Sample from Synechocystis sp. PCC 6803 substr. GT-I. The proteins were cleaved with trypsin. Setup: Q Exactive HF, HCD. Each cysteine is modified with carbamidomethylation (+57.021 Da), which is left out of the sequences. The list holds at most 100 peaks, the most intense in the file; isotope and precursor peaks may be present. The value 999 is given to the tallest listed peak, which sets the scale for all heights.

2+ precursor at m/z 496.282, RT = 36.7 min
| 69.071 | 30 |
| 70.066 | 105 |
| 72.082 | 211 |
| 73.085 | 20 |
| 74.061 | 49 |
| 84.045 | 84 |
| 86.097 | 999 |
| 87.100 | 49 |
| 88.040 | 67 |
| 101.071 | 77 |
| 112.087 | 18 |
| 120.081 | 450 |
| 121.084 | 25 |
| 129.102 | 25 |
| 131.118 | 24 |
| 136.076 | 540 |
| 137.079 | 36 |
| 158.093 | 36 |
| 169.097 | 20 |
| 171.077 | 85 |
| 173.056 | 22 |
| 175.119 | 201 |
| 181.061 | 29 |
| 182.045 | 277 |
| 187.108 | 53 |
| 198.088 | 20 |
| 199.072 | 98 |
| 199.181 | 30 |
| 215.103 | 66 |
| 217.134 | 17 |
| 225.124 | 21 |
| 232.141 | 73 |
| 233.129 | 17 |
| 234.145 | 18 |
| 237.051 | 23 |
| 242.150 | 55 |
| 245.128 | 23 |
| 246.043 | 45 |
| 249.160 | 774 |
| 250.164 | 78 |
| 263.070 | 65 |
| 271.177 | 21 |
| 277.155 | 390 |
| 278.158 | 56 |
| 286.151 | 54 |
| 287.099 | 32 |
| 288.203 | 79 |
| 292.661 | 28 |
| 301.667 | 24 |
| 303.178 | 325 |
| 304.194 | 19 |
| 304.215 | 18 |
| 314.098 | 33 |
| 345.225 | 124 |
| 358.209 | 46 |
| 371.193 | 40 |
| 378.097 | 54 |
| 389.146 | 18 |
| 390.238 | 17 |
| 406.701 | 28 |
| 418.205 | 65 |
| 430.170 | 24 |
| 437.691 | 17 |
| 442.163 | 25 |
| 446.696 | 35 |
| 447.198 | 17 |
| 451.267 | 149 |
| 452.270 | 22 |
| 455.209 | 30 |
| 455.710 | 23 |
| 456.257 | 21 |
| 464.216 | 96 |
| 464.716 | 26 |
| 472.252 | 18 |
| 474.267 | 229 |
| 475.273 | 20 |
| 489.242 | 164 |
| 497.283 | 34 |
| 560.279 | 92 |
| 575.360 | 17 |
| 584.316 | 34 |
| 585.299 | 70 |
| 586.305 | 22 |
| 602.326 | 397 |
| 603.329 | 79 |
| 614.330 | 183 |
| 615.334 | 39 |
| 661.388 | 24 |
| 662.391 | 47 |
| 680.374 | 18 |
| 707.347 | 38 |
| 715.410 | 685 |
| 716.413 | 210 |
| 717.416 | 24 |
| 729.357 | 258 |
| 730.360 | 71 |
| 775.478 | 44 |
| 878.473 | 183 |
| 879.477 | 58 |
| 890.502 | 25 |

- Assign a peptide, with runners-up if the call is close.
  IYLQEIGR (99%)

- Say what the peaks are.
  Imm-E-H2O 84.045, Imm-L/I 86.097, Imm-L/I M+1 87.100, Imm-Q 101.071, Imm-R-NH3 112.087, Imm-Y 136.076, Imm-Y M+1 137.079, y1-NH3+ 158.093, y1+ 175.119, y2+ 232.141, internal LQ 242.150, a2+ 249.160, a2+ M+1 250.164, b2+ 277.155, b2+ M+1 278.158, y5-H2O++ 292.661, y5++ 301.667, y3+ 345.225, y6++ 358.209, internal LQE 371.193, b3+ 390.238, y4-H2O+ 456.257, y4+ 474.267, y4+ M+1 475.273, y5-H2O+ 584.316, y5-NH3+ 585.299, y5-NH3+ M+1 586.305, y5+ 602.326, y5+ M+1 603.329, y6+ 715.410, y6+ M+1 716.413, y6+ M+2 717.416, y7+ 878.473, y7+ M+1 879.477
Probable second peptide in the scan: DM[+15.9949]DYYLR, charge 2, m/z 496.21; its peaks: b2+ 263.070, y2+ 288.203, b3+ 378.097, y3+ 451.267, y4+ 614.330, y5+ 729.357